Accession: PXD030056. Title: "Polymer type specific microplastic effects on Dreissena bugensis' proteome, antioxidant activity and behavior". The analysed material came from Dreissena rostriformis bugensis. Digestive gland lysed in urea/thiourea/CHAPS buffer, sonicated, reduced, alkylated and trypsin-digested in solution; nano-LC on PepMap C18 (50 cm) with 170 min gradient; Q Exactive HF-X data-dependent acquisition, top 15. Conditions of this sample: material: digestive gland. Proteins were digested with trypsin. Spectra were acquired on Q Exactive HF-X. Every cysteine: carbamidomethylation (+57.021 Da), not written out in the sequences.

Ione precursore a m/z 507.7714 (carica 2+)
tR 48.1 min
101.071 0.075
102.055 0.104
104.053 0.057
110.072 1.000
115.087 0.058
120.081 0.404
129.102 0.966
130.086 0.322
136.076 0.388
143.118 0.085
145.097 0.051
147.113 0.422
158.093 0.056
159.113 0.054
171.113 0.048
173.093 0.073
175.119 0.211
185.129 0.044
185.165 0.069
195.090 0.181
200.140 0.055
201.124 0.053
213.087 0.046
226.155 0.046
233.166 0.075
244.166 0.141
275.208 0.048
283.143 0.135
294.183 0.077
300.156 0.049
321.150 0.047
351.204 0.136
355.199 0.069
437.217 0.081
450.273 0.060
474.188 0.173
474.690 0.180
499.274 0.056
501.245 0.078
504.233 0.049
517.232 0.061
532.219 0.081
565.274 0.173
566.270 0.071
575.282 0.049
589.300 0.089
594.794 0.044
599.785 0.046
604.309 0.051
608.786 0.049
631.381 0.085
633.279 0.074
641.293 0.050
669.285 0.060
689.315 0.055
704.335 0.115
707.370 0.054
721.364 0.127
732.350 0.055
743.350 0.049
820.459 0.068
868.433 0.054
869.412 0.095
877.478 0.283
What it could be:
- HGLEQVGFK 99%
Precursor mass error: -1.2 ppm
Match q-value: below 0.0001
From protein: Alanine--glyoxylate aminotransferase (DPMN_128970, A0A9D4H855)
Protein positions: 427-435
Stretches of unproven order: none
Peaks accounted for:
| m/z | ion |
|---|---|
| 147.113 | y1 |
| 294.183 | y2 |
| 351.204 | y3 |
| 450.273 | y4 |
| 707.370 | y6 |
| 820.459 | y7 |
| 877.478 | y8 |
| 195.090 | b2 |
| 437.217 | b4 |
| 565.274 | b5 |
| 283.143 | b5++ |
| 721.364 | b7 |
| 868.433 | b8 |
| 129.102 | y1-H2O |
| 130.086 | y1-NH3 |
| 704.335 | b7-NH3 |
| 143.118 | internal GL-CO |
| 171.113 | internal GL |
| 300.156 | internal GLE |
| 101.071 | imm. Q |
| 102.055 | imm. E |
| 110.072 | imm. H |
| 120.081 | imm. F |